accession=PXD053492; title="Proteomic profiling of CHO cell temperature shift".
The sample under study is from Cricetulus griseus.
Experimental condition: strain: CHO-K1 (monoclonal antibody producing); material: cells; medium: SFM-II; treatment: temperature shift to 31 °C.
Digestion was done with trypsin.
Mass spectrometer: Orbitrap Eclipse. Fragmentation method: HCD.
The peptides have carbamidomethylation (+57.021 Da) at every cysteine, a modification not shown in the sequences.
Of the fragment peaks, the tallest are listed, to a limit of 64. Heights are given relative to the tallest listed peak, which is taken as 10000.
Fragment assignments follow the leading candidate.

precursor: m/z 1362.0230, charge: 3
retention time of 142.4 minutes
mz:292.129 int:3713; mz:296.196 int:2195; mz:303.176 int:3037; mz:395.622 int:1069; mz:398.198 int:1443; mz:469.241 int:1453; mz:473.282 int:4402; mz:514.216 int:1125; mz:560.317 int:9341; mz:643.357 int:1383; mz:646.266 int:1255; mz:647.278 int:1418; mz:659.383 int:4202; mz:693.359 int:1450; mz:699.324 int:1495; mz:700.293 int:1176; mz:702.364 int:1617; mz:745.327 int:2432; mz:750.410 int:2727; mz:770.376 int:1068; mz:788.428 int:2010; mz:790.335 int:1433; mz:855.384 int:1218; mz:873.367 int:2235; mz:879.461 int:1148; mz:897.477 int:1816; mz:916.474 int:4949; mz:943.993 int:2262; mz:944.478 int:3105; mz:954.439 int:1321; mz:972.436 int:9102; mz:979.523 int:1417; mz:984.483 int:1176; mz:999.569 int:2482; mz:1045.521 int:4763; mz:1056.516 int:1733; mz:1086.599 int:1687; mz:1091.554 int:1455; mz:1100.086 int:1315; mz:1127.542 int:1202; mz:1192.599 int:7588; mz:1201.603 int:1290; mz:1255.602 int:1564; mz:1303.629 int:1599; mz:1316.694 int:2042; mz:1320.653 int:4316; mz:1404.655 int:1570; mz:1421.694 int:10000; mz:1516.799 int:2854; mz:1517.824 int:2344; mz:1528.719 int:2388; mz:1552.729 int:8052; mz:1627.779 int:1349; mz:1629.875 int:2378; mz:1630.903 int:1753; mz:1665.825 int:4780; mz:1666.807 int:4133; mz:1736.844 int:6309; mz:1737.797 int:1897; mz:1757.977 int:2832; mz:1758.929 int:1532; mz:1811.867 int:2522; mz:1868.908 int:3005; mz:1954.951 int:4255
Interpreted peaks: y2 +QR at 303.176 | y4 +GL at 473.282 | y5 +S at 560.317 | y6 +V at 659.383 | y7 +E at 788.428 | y8 +Q at 916.474 | y9 +E at 1045.521 | y10 +F at 1192.599 | y11 +Q at 1320.653 | y12 +T at 1421.694 | y13 +M at 1552.729 | y14 +L at 1665.825 | y15 +A at 1736.844 | y17 +SM at 1954.951 | b9 at 999.569 | b10 +S at 1086.599 | b12 +TE at 1316.694 | b13++ +S at 702.364 | b14 +I at 1516.799 | b15 +L at 1629.875 | b16 +Q at 1757.977 | b17++ +E at 943.993 | b18++ +A at 979.523 | y11-NH3 at 1303.629 | y12-NH3 at 1404.655 | b3-H2O at 296.196 | b13-H2O++ at 693.359 | b14-NH3++ at 750.410 | b21-H2O++ at 1100.086 | b23-NH3++ at 1201.603
Best hit: ISLISDKLESTESILQEATASMALMTQFEQEVSGLQR
Confidence: fairly confident
Chemical formula: C174H291N45O63S2
Backbone bonds with an ion: 23 of 36
Source protein: IKBKB interacting protein (Ikbip, G3I2N0)
Position in protein: 90-126
Neutral mass: 4083.047 Da